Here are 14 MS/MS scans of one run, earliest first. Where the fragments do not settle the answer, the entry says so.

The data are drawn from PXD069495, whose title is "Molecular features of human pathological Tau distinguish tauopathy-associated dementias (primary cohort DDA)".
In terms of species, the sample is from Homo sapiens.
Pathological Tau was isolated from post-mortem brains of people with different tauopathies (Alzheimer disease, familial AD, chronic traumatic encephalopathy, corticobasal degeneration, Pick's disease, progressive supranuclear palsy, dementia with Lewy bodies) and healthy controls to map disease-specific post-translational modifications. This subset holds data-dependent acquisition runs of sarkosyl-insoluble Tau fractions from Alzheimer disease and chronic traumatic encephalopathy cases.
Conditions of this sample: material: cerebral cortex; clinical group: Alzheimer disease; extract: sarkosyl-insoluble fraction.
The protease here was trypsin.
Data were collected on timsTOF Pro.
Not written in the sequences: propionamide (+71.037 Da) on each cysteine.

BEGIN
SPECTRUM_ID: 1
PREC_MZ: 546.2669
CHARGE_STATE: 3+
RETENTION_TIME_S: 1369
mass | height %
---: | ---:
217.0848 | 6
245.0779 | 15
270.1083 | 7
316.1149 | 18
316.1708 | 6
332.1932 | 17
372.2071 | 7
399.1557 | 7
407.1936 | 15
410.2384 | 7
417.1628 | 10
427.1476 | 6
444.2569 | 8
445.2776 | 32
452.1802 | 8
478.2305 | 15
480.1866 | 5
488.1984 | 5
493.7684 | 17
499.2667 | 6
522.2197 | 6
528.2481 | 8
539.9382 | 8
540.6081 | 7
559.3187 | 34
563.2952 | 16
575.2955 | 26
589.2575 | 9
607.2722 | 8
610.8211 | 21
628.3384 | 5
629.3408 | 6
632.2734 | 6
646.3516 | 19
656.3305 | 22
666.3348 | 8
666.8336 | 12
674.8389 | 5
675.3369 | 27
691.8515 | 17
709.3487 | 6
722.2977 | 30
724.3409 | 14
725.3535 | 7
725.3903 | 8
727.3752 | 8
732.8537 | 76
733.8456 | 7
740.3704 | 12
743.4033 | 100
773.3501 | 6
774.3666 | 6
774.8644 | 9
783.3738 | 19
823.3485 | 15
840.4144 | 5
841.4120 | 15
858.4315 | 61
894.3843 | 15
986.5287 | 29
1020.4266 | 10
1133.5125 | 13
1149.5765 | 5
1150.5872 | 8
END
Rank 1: ATDEAYKDPSNLQGK
Confidence in the match: very strong
Theoretical neutral mass: 1635.7740 Da
Bond coverage: 12 of 14
Protein: Spectrin alpha chain, non-erythrocytic 1 (SPTAN1, Q13813)
Neutral mass: 1635.779 Da
Identified fragments: int DE (245.0779) | b3-H2O (270.1083) | int DEA (316.1149) | y3 (332.1932) | y7^2+ (372.2071) | b4-H2O (399.1557) | int YKD (407.1936) | b4 (417.1628) | y4 (445.2776) | int AYKD (478.2305) | b5 (488.1984) | y9^2+ (493.7684) | y5 (559.3187) | y10^2+ (575.2955) | y11^2+ (610.8211) | y6-H2O (628.3384) | y6 (646.3516) | y12-H2O^2+ (666.3348) | y12-NH3^2+ (666.8336) | y12^2+ (675.3369) | y13-NH3^2+ (724.3409) | y7-H2O (725.3903) | y13^2+ (732.8537) | y7 (743.4033) | y14-H2O^2+ (774.3666) | y14-NH3^2+ (774.8644) | y14^2+ (783.3738) | y8-H2O (840.4144) | y8-NH3 (841.4120) | y8 (858.4315) | b8 (894.3843) | y9 (986.5287) | y10 (1149.5765) | y10 isotope (1150.5872)

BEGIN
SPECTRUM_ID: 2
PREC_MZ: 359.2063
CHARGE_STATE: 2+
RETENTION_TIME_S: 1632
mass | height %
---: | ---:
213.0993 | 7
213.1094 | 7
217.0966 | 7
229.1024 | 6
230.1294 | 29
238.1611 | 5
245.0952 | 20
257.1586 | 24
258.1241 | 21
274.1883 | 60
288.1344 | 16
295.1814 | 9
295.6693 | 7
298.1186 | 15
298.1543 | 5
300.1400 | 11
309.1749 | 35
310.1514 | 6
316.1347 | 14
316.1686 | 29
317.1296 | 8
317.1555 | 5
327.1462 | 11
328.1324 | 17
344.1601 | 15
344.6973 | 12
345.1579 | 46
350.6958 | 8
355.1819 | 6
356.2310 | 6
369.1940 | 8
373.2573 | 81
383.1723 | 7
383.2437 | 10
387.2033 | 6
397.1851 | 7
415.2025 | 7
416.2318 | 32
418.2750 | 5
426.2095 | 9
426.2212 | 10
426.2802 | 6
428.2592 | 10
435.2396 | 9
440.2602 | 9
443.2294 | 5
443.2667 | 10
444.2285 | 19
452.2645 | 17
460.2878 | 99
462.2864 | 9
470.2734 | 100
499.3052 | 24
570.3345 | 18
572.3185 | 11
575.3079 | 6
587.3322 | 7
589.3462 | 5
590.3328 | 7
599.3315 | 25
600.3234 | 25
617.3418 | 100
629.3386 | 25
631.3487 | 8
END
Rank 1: no peptide assigned
Neutral mass: 716.398 Da

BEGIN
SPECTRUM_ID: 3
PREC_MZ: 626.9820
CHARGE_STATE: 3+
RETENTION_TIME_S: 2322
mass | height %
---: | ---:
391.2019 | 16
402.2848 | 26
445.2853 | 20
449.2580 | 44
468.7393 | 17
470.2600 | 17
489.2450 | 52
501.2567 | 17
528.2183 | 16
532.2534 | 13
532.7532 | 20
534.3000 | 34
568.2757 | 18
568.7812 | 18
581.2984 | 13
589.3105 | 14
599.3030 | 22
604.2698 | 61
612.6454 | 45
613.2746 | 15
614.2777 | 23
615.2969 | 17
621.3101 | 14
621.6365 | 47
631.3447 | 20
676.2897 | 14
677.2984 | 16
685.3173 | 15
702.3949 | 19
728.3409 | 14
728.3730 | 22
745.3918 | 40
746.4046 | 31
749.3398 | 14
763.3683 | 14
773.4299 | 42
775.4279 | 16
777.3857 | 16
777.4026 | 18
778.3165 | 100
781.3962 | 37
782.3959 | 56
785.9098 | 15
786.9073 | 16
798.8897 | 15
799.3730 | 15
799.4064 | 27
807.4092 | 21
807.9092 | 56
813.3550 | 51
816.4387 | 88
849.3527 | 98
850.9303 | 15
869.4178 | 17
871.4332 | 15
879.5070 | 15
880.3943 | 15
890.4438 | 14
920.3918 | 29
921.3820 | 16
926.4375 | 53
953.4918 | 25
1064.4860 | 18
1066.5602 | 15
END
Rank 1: HQAFEAELHANADR[Deamidated]IR
Confidence in the match: moderate
Competing matches: HQAFEAELHANADRIR[Deamidated] [very weak]
The peaks do not settle the modification site.
Protein: Spectrin alpha chain, non-erythrocytic 1 (SPTAN1, Q13813)
Neutral mass: 1877.924 Da
Identified fragments (top candidate): y3 (445.2853) | y8-NH3^2+ (468.7393) | b9^2+ (532.2534) | y10-H2O^2+ (589.3105) | b5 (613.2746) | p-NH3^3+ (621.3101) | y5 (631.3447) | y6-NH3 (728.3730) | y6 (745.3918) | y13-NH3^2+ (763.3683) | y14-NH3^2+ (798.8897) | y7-NH3 (799.4064) | y14^2+ (807.4092) | b7 (813.3550) | y7 (816.4387) | y15^2+ (871.4332) | b8 (926.4375) | y8 (953.4918) | y9 (1066.5602)

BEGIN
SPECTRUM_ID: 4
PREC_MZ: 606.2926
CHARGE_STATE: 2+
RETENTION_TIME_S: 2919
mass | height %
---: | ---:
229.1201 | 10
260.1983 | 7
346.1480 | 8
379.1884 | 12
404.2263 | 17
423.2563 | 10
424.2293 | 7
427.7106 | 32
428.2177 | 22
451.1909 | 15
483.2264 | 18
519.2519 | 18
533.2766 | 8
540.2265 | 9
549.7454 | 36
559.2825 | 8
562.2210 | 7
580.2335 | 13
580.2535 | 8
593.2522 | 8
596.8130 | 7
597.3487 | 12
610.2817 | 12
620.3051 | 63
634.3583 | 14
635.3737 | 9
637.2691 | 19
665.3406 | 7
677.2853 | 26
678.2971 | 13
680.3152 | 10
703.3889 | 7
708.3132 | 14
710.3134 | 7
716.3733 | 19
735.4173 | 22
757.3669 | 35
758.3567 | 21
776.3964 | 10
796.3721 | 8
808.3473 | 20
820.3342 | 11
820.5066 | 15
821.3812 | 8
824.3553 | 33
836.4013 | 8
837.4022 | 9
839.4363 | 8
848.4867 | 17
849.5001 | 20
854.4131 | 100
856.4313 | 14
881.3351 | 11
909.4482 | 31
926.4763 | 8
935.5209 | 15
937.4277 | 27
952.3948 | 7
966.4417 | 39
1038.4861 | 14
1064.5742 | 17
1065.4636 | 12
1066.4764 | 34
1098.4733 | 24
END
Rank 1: IDEPHTDWAK
Confidence in the match: very strong
Theoretical neutral mass: 1210.5619 Da
Bond coverage: 8 of 9
Protein: Synapsin-1 (SYN1, P17600)
Neutral mass: 1210.571 Da
Identified fragments: b2 (229.1201) | y6^2+ (379.1884) | y3 (404.2263) | y7^2+ (427.7106) | int PHTD (451.1909) | y8-H2O^2+ (483.2264) | y4 (519.2519) | y9^2+ (549.7454) | y5 (620.3051) | int PHTDW (637.2691) | int PHTDWA (708.3132) | y6 (757.3669) | b7 (808.3473) | y7-H2O (836.4013) | y7-NH3 (837.4022) | y7 (854.4131) | y8-NH3 (966.4417) | b9 (1065.4636) | y9 (1098.4733)

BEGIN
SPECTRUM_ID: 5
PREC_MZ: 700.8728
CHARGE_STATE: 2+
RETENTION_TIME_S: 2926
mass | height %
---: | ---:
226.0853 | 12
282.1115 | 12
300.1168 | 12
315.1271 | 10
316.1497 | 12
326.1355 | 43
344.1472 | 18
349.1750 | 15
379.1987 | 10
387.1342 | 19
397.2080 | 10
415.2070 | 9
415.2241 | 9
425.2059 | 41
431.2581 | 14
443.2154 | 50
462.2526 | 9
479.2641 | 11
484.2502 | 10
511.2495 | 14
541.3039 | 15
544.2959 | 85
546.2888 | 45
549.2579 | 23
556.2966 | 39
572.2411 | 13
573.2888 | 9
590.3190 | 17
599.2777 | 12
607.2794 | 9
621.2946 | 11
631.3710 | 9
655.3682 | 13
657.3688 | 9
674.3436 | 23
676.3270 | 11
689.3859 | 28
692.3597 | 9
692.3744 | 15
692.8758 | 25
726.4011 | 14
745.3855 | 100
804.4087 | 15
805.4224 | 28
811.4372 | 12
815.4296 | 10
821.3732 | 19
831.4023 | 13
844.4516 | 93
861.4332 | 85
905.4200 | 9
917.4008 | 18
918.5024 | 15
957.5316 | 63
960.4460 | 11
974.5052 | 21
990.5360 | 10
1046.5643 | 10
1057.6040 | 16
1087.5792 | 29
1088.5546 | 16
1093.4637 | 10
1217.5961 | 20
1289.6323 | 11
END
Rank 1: CMRLVAVICHL as its M+1 isotope
Confidence in the match: very weak
Neutral mass: 1399.731 Da (M+1 peak)
Identified fragments: y3 (443.2154) | b8^2+ (479.2641) | y4 (556.2966) | y5 (655.3682) | b5 (674.3436) | y6 (726.4011) | b6 (745.3855) | b7 (844.4516) | b8 (957.5316)

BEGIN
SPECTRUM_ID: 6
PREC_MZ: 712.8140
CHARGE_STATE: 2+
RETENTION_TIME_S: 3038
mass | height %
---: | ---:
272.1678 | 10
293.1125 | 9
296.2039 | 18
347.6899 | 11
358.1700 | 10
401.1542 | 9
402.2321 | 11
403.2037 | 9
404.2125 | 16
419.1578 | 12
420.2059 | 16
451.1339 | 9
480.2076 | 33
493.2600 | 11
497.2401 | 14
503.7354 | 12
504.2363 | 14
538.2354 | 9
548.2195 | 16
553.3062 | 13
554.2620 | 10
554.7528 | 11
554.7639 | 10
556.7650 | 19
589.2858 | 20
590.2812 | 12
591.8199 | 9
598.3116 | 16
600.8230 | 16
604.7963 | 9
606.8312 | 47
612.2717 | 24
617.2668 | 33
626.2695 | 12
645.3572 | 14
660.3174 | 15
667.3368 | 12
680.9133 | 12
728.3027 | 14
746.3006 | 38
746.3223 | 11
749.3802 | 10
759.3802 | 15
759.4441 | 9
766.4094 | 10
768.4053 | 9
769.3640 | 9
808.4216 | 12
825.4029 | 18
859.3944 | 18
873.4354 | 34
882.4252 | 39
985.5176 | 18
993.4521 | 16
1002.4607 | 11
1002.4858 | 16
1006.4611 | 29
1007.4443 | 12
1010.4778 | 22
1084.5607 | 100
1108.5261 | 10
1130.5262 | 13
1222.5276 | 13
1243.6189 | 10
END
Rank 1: MADTFLEHMCR
Confidence in the match: very strong
Theoretical neutral mass: 1423.6047 Da
Bond coverage: 7 of 10
Protein: Pyruvate kinase PKM (PKM, P14618)
Neutral mass: 1423.613 Da
Identified fragments: b4-H2O (401.1542) | b4 (419.1578) | y3 (480.2076) | y7^2+ (503.7354) | y7^2+ isotope (504.2363) | b5-H2O (548.2195) | y8^2+ (554.2620) | y8^2+ isotope (554.7639) | y4 (617.2668) | y5-H2O (728.3027) | y5 (746.3006) | y6 (859.3944) | y7 (1006.4611) | y9 (1222.5276)

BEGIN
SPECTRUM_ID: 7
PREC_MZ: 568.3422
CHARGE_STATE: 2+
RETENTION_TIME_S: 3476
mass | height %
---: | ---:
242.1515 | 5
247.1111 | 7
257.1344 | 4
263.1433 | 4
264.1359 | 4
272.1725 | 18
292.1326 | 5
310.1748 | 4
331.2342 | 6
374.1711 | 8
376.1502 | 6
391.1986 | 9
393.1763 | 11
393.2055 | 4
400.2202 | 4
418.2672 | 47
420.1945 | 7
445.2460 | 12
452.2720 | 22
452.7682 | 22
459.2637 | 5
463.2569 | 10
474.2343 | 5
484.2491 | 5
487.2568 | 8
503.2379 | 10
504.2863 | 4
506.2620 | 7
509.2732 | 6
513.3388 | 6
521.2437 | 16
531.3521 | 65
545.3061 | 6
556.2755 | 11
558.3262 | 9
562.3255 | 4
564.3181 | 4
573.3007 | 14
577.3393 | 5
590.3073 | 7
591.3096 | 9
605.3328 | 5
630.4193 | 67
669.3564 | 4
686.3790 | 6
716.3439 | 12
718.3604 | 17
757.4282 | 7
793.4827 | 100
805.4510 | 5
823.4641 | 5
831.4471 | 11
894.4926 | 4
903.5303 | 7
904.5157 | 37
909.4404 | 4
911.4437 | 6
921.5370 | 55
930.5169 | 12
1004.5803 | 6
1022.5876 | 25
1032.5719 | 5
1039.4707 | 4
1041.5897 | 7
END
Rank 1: LTQYVLSLAK
Confidence in the match: very strong
Theoretical neutral mass: 1134.6649 Da
Bond coverage: 7 of 9
Protein: AP-3 complex subunit beta-2 (AP3B2, Q13367)
Neutral mass: 1134.670 Da
Identified fragments: y3 (331.2342) | int QYV (391.1986) | int TQY (393.1763) | y4 (418.2672) | y8-H2O^2+ (452.2720) | int YVLS (463.2569) | int QYVL (504.2863) | b4 (506.2620) | y5-H2O (513.3388) | y5 (531.3521) | a5 (577.3393) | b5 (605.3328) | y6 (630.4193) | y7 (793.4827) | b7 (805.4510) | y8-H2O (903.5303) | y8-NH3 (904.5157) | y8 (921.5370) | y9-H2O (1004.5803) | y9 (1022.5876)

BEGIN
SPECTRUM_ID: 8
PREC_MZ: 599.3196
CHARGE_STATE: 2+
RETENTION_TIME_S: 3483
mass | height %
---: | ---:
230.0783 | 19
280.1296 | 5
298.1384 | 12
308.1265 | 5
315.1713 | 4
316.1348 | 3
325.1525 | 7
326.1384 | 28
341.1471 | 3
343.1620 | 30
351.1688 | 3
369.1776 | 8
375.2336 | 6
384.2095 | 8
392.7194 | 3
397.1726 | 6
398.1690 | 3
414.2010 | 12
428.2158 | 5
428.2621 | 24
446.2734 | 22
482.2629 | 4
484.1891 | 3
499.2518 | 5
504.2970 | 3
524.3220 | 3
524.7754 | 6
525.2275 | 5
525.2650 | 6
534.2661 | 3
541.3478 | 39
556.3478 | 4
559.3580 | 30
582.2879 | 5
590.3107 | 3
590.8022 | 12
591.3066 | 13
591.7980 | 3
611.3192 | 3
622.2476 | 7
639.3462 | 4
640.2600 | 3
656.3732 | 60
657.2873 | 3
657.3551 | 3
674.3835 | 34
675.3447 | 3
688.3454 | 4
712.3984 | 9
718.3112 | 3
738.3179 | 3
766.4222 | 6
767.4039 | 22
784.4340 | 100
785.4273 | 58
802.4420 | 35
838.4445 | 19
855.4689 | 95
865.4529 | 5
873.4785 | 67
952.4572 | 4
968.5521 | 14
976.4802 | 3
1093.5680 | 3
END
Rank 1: DNLAQDLAT[Dehydrated]VR
Confidence in the match: very weak
Competing matches: DNLAQD[Dehydrated]LATVR [very weak]
The peaks do not settle the modification site.
Neutral mass: 1196.625 Da
Identified fragments (top candidate): b2 (230.0783) | a3 (315.1713) | b3-H2O (325.1525) | b3-NH3 (326.1384) | b3 (343.1620) | y7-NH3^2+ (384.2095) | y7^2+ (392.7194) | b4-NH3 (397.1726) | b4 (414.2010) | int LAQD (428.2158) | y4 (428.2621) | y5-NH3 (524.3220) | b5-NH3 (525.2275) | y5 (541.3478) | p-H2O^2+ (590.3107) | p-NH3^2+ (590.8022) | p-NH3^2+ isotope (591.3066) | y6-NH3 (639.3462) | b6-NH3 (640.2600) | y6 (656.3732) | b6 (657.2873) | y7-H2O (766.4222) | y7-NH3 (767.4039) | y7 (784.4340) | y8-NH3 (838.4445) | y8 (855.4689) | y9 (968.5521)

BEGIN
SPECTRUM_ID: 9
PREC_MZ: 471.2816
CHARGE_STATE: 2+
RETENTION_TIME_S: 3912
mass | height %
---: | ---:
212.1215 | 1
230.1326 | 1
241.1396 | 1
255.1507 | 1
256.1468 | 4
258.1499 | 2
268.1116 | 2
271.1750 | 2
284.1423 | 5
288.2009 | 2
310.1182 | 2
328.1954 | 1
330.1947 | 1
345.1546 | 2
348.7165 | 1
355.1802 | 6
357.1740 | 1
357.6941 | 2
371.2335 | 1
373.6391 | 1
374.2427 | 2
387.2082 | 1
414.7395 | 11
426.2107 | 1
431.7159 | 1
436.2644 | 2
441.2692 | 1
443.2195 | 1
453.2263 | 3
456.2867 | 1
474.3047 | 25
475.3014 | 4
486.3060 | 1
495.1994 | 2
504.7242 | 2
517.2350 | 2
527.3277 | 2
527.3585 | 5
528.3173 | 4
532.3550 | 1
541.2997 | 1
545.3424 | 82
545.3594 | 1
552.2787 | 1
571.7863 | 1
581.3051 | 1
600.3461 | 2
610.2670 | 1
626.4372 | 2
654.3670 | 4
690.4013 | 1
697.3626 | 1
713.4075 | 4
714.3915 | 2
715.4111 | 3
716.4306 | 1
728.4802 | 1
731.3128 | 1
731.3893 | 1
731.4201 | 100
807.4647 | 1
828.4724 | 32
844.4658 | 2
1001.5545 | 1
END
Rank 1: LPWASVLR
Confidence in the match: very strong
Theoretical neutral mass: 940.5494 Da
Bond coverage: 5 of 7
Protein: TBC1 domain family member 10B (TBC1D10B, Q4KMP7)
Neutral mass: 940.549 Da
Identified fragments: y2-NH3 (271.1750) | y2 (288.2009) | int WAS (345.1546) | y6-NH3^2+ (357.6941) | y7^2+ (414.7395) | y4-H2O (456.2867) | y4 (474.3047) | y5-H2O (527.3277) | y5-NH3 (528.3173) | y5 (545.3424) | b6 (654.3670) | y6-H2O (713.4075) | y6-NH3 (714.3915) | y6 (731.4201) | y7 (828.4724)

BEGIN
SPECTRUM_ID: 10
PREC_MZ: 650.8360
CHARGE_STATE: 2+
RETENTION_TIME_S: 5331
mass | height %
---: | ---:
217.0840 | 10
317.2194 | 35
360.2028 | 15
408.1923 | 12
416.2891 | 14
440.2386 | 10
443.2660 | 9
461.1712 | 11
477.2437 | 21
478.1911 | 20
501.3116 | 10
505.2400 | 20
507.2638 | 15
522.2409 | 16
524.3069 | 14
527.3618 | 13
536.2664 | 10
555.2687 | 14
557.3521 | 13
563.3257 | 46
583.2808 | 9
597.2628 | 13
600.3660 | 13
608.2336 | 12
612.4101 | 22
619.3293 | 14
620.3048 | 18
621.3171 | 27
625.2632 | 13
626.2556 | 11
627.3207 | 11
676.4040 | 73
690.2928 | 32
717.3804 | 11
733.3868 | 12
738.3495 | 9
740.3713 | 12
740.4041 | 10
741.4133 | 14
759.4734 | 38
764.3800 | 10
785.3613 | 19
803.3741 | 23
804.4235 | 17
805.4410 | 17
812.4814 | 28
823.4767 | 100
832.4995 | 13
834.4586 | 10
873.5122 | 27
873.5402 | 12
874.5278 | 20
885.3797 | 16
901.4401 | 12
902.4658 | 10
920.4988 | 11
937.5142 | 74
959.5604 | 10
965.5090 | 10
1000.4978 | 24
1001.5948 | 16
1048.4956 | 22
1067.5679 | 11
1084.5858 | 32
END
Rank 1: TDFNFLM[Oxidation]VLGK
Confidence in the match: very strong
Theoretical neutral mass: 1299.6533 Da
Bond coverage: 7 of 10
Neutral mass: 1299.657 Da
Identified fragments: b2 (217.0840) | y3 (317.2194) | y4 (416.2891) | b4-NH3 (461.1712) | b4 (478.1911) | int FLM[Oxidation]V (507.2638) | int NFLM[Oxidation] (522.2409) | y5 (563.3257) | b5-NH3 (608.2336) | y6-CH4SO (612.4101) | b5 (625.2632) | y6 (676.4040) | b6 (738.3495) | y7-CH4SO (759.4734) | y7 (823.4767) | b7 (885.3797) | y8-NH3 (920.4988) | y8 (937.5142) | y9-NH3 (1067.5679) | y9 (1084.5858)

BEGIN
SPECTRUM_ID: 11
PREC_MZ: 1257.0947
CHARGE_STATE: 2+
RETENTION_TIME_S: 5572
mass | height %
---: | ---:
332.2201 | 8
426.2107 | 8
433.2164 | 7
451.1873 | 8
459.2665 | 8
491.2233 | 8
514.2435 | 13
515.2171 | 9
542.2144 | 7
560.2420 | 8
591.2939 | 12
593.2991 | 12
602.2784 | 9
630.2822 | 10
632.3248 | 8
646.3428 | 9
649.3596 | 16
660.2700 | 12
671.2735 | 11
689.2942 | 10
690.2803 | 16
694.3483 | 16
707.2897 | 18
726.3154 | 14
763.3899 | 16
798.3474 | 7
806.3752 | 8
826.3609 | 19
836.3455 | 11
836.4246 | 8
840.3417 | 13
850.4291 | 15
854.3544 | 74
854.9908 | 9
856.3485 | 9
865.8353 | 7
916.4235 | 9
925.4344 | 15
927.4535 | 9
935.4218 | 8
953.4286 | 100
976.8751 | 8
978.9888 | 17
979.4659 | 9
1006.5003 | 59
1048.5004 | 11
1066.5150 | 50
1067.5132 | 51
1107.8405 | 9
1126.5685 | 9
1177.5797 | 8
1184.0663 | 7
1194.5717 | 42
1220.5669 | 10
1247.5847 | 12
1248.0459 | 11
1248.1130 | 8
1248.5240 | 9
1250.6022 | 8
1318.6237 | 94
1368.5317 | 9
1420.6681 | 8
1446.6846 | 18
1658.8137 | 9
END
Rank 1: DLDFSEFVIQPQNESNPELYK as its M+1 isotope
Confidence in the match: strong
Theoretical neutral mass: 2511.1805 Da
Bond coverage: 10 of 20
Protein: Ubiquitin carboxyl-terminal hydrolase 11 (USP11, P51784)
Neutral mass: 2512.175 Da (M+1 peak)
Identified fragments: b4 (491.2233) | b5-H2O (560.2420) | y10-H2O^2+ (602.2784) | y5-NH3 (632.3248) | y5 (649.3596) | b6 (707.2897) | y6 (763.3899) | a7 (826.3609) | b7-H2O (836.3455) | y7 (850.4291) | b7 (854.3544) | a8 (925.4344) | b8-H2O (935.4218) | b8 (953.4286) | y8 (979.4659) | b9-H2O (1048.5004) | b9 (1066.5150) | b9 isotope (1067.5132) | b10 (1194.5717) | p-H2O^2+ (1247.5847) | y11 (1318.6237) | y12 (1446.6846) | y14 (1658.8137)

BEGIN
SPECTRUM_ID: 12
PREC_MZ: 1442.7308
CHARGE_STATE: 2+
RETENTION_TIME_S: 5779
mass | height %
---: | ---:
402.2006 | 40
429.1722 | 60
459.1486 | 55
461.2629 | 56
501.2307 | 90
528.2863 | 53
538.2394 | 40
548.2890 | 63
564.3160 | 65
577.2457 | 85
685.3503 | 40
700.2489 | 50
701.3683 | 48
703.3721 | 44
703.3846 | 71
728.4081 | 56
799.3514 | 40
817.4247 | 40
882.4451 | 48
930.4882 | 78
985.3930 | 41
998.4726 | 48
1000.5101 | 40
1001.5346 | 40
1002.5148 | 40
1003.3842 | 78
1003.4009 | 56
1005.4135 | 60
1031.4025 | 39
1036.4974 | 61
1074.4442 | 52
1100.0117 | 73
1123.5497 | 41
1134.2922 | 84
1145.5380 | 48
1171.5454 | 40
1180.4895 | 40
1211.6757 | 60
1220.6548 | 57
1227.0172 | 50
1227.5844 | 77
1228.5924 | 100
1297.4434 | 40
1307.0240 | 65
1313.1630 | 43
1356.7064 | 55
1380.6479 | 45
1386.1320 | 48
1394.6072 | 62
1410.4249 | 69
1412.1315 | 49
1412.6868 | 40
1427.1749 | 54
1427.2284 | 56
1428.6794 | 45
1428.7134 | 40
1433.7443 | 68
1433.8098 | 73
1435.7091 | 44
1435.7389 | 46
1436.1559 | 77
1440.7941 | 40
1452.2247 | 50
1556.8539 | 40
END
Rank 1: LDLWNLNN[Deamidated]DTEVPTASVAIEGASALNR
Confidence in the match: very weak
Competing matches: LDLWNLN[Deamidated]NDTEVPTASVAIEGASALNR [very weak]; LDLWN[Deamidated]LNNDTEVPTASVAIEGASALNR [very weak]; ASSLARDSAAAASDPGTIVHNFSRTEPR [very weak]
Neutral mass: 2883.447 Da
Identified fragments (top candidate): b4 (528.2863) | y8 (817.4247) | y10 (1001.5346) | b12 (1428.6794) | p-H2O^2+ (1433.7443)

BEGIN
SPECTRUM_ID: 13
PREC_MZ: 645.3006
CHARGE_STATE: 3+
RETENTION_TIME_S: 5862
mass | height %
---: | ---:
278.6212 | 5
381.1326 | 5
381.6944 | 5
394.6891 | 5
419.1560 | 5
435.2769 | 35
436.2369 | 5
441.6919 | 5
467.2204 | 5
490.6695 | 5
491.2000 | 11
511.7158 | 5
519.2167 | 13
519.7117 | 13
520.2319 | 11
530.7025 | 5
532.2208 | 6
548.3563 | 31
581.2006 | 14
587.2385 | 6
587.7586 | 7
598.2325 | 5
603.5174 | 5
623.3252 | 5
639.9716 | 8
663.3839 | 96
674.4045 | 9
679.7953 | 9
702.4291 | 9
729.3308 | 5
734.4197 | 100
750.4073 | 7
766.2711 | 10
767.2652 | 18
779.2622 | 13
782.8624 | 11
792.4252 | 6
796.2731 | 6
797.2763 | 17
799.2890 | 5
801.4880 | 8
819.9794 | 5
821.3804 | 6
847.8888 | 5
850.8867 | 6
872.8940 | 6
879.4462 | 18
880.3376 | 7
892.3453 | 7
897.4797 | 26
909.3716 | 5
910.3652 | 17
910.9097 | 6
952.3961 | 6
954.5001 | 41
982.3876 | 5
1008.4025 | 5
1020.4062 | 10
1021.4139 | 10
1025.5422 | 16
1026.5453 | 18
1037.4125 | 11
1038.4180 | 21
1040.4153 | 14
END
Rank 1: IQEGVESLAGYADIFLR + an iron(III) ion in place of three protons (+52.911 Da) (site open)
Confidence in the match: strong
Protein: Propionyl-CoA carboxylase beta chain, mitochondrial (PCCB, P05166)
Neutral mass: 1932.880 Da
Identified fragments: y3 (435.2769) | y4 (548.3563) | y5 (663.3839) | y6 (734.4197) | b7 (796.2731) | y7 (897.4797) | y16^2+ (910.9097) | y8 (954.5001) | y9 (1025.5422) | y9 isotope (1026.5453) | b10 (1037.4125)

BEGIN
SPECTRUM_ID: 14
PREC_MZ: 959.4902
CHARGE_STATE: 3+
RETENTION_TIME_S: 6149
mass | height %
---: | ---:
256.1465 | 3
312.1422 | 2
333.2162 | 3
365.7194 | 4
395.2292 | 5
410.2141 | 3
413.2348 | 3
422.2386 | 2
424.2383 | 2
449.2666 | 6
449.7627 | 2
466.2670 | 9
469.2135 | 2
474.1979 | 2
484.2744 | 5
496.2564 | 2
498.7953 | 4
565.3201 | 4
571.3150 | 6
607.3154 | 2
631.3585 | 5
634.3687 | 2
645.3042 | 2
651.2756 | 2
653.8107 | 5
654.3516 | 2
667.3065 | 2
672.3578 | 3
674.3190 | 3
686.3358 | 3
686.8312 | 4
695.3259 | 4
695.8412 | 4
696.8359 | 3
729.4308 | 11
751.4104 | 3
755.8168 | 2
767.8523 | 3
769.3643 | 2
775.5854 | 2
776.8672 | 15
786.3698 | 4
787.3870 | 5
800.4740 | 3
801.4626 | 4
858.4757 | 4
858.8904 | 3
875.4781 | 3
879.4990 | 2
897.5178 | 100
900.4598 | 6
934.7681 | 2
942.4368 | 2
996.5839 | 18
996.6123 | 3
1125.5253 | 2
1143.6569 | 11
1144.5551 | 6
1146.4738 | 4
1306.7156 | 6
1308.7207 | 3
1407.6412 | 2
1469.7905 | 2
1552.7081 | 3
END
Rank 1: [Delta:H(2)C(2)]-IVSSASTDLQDYTYYFVPAPWLSVK
Confidence in the match: strong
Theoretical neutral mass: 2875.4320 Da
Bond coverage: 14 of 24
Protein: AP-2 complex subunit alpha-1 (AP2A1, O95782)
Neutral mass: 2875.449 Da
Identified fragments: y3 (333.2162) | b4-H2O (395.2292) | b4 (413.2348) | y8^2+ (449.2666) | b5-H2O (466.2670) | b5 (484.2744) | y9^2+ (498.7953) | b6 (571.3150) | b7-H2O (654.3516) | b7 (672.3578) | y6 (729.4308) | b8-H2O (769.3643) | b8 (787.3870) | y7 (800.4740) | y8-H2O (879.4990) | y8 (897.5178) | b9 (900.4598) | y9 (996.5839) | b11-H2O (1125.5253) | y10 (1143.6569) | y19-H2O^2+ (1144.5551) | y11 (1306.7156) | b13 (1407.6412) | y12 (1469.7905) | b14-H2O (1552.7081)